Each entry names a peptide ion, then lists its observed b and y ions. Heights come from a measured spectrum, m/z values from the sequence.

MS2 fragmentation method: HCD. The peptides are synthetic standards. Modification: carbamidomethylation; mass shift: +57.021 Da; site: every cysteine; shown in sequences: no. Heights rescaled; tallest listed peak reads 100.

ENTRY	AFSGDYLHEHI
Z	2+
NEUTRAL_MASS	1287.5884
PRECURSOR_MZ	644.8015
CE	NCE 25
1217.559/2 y10
1157.501/2 b10
1070.490/100 y9
1020.442/4 b9
983.458/28 y8
926.437/9 y7
891.400/4 b8
811.410/18 y6
754.341/4 b7
648.346/16 y5
641.257/4 b6
609.283/43 y10++
579.254/25 b10++
535.749/99 y9++
535.262/29 y4
492.233/16 y8++
478.193/5 b5
463.722/3 y7++
406.208/3 y6++
398.203/10 y3
363.166/1 b4
306.145/14 b3
269.161/11 y2
219.113/57 b2
132.102/3 y1
//

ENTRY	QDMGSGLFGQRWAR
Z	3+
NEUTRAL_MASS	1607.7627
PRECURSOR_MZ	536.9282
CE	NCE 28
740.859/21 y13++
683.346/51 y12++
617.826/100 y11++
589.315/32 y10++
545.799/44 y9++
517.288/10 y8++
460.746/12 y7++
432.235/1 y3
387.212/8 y6++
375.133/2 b3
246.156/1 y2
244.093/9 b2
175.119/8 y1
//

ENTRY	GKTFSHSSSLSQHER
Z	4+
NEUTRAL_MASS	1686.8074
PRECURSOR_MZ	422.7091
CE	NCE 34
1030.491/18 y9
943.459/13 y8
856.427/13 y7
769.395/12 y6
656.311/82 y5
627.795/27 y11++
584.279/27 y10++
569.279/34 y4
515.749/39 y9++
501.571/18 y13+++
472.233/31 y8++
441.220/100 y3
428.717/14 y7++
418.866/16 y11+++
389.855/24 y10+++
385.201/22 y6++
328.659/22 y5++
304.162/47 y2
249.126/16 b7+++
186.124/51 b2
175.119/41 y1
//

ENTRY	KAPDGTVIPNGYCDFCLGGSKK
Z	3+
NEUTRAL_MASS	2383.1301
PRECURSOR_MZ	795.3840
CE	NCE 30
1391.608/7 y12
1334.587/6 y11
1171.523/23 y10
1011.493/24 y9
896.466/25 y8
879.493/2 b9
782.441/100 b8
749.397/21 y7
696.308/30 y12++
669.357/64 b7
667.797/9 y11++
589.367/16 y6
586.265/16 y10++
570.288/13 b6
506.250/3 y9++
497.272/2 b10++
476.283/35 y5
469.241/5 b5
448.737/9 y8++
440.250/1 b9++
419.261/6 y4
412.219/9 b4
375.202/3 y7++
362.240/4 y3
335.182/2 b7++
285.648/1 b6++
275.208/5 y2
200.139/14 b2
147.113/11 y1
//

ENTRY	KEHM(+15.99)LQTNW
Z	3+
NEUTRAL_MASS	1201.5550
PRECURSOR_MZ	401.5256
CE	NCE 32
783.382/23 b6
655.323/49 b5
542.239/53 b4
442.718/10 b7++
395.204/94 b3
392.195/41 b6++
328.165/39 b5++
271.623/30 b4++
258.145/11 b2
205.097/100 y1
//

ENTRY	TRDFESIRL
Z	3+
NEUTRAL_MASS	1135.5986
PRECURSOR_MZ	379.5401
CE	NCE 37
520.251/19 b4
488.319/59 y4
401.287/25 y3
373.183/100 b3
288.203/35 y2
258.156/18 b2
132.102/6 y1
//

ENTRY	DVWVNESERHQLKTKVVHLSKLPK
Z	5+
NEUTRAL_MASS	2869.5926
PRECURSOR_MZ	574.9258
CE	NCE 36
1249.799/2 y11
1020.656/2 y9
921.588/4 y8
824.147/9 y21+++
822.520/7 y7
791.124/27 y20+++
753.109/8 y19+++
710.095/14 y18+++
689.451/3 y12++
685.461/9 y6
625.403/6 y11++
572.377/11 y5
485.345/2 y4
461.298/2 y8++
411.763/13 y7++
401.182/5 b3
357.250/9 y3
343.234/3 y6++
244.166/100 y2
229.158/2 y6+++
215.103/32 b2
147.113/36 y1
//

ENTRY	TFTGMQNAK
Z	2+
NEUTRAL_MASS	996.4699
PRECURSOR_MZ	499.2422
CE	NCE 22
749.361/100 y7
648.313/26 y6
591.292/6 y5
460.251/2 y4
448.718/5 y8++
375.184/12 y7++
350.171/7 b3
249.123/39 b2
147.113/2 y1
//

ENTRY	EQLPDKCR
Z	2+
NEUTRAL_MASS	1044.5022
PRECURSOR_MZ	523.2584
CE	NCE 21
788.408/25 y6
675.324/100 y5
458.737/8 y7++
394.708/18 y6++
371.193/23 b3
338.166/7 y5++
258.108/39 b2
//

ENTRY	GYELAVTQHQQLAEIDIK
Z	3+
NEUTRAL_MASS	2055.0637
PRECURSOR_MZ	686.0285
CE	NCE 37
1194.648/19 y10
1057.589/22 y9
929.530/17 y8
853.975/9 y15++
801.472/16 y7
797.433/9 y14++
761.915/16 y13++
712.381/16 y12++
688.388/23 y6
617.350/12 y5
597.828/22 y10++
488.308/23 y4
463.219/9 b4
375.224/28 y3
350.135/54 b3
260.197/97 y2
221.092/100 b2
147.113/65 y1
//

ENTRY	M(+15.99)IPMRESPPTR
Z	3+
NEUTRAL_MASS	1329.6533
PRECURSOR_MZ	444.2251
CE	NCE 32
686.347/3 y6
592.316/4 y10++
557.304/5 y5
535.774/100 y9++
528.254/1 b9++
487.248/5 y8++
470.272/6 y4
421.728/1 y7++
373.219/3 y3
358.180/1 b3
276.167/1 y2
261.127/4 b2
235.640/1 y4++
175.119/11 y1
//

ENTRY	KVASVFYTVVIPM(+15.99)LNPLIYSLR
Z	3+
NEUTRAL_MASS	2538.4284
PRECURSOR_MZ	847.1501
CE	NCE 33
1332.734/67 y11
1207.708/28 b11
1094.625/64 b10
1088.646/45 y9
995.556/65 b9
975.562/41 y8
896.488/25 b8
861.519/100 y7
795.440/16 b7
723.413/10 y12++
666.871/73 y11++
632.377/11 b6
538.298/26 y4
375.235/10 y3
175.119/27 y1
//

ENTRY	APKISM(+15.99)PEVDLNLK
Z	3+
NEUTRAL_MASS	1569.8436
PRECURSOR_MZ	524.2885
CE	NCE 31
1161.582/1 y10
927.515/53 y8
870.439/7 b8
830.462/19 y7
750.411/12 y13++
741.396/4 b7
701.884/9 y12++
701.419/100 y6
644.344/62 b6
602.351/57 y5
537.779/1 y9++
497.308/18 b5
487.324/31 y4
464.261/44 y8++
435.723/9 b8++
410.276/7 b4
374.240/14 y3
371.202/2 b7++
351.213/1 y6++
322.675/15 b6++
297.192/6 b3
260.197/11 y2
249.158/1 b5++
169.097/11 b2
147.113/12 y1
//

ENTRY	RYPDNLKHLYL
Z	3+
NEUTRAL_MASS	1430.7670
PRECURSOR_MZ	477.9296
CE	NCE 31
887.473/34 b7
786.487/2 y6
759.378/12 b6
673.403/8 y5
650.844/11 b10++
646.294/21 b5
569.312/100 b9++
545.308/3 y4
532.251/38 b4
512.770/44 b8++
323.651/1 b5++
320.172/16 b2
295.165/20 y2
132.102/19 y1
//